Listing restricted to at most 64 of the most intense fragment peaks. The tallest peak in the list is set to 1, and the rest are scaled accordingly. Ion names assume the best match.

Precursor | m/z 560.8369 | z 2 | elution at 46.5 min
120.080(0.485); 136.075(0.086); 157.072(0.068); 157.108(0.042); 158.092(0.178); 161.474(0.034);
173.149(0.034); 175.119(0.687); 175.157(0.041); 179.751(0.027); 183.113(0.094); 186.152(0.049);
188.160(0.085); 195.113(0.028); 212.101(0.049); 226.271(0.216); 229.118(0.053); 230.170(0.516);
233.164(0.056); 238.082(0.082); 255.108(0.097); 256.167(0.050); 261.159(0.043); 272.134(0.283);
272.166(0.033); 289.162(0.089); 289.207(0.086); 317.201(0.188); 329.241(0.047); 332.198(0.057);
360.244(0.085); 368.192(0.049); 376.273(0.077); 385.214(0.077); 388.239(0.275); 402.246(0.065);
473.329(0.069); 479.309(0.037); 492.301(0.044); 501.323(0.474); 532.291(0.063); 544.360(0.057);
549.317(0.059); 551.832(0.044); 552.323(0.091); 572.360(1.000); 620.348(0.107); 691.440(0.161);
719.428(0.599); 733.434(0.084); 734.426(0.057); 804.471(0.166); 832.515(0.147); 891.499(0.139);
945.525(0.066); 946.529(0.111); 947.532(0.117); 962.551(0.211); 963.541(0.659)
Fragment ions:
120.080	imm F
157.108	y(1)-H2O
158.092	y(1)-NH3
175.119	y(1)
230.170	whole tag
233.164	internal-FL-CO
256.167	internal-ALA
261.159	internal-FL
272.134	y(2)-NH3
289.162	y(2)
289.207	a(1)
317.201	b(1)
332.198	internal-LAF
360.244	a(2)
388.239	b(2)
402.246	y(3)
473.329	a(3)
501.323	b(3)
532.291	y(4)-NH3
549.317	y(4)
551.832	p-H2O^2
552.323	p-NH3^2
572.360	b(4)
620.348	y(5)
719.428	b(5)
733.434	y(6)
804.471	y(7)
832.515	b(6)
Likeliest peptide: [+229.1629]-SALAFLNR (confidence 0.99)
Mods: a TMT 6/10/11-plex tag on the N-terminus | Elemental formula: C48[13C]4H86N13[15N]O13 | Calculated monoisotopic mass: 1119.6603 Da | Precursor mass error: -1.0 ppm | Matched intensity: 67% | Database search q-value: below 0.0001 | From protein: Rac GTPase-activating protein 1 (RACGAP1, Q9H0H5) | Position in protein: 123-130 | Protein's organism: Homo sapiens

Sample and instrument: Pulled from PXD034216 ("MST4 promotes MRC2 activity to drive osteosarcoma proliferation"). Derived from Homo sapiens. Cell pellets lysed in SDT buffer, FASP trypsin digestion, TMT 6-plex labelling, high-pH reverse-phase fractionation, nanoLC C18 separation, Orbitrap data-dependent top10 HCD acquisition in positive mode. Sample conditions: strain: SaOS-2; material: osteosarcoma cells; tmt mix: MST4 overexpression and empty vector control, three replicates each. Cleavage enzyme: trypsin. The measurements used Orbitrap Fusion as the mass spectrometer and HCD for fragmentation.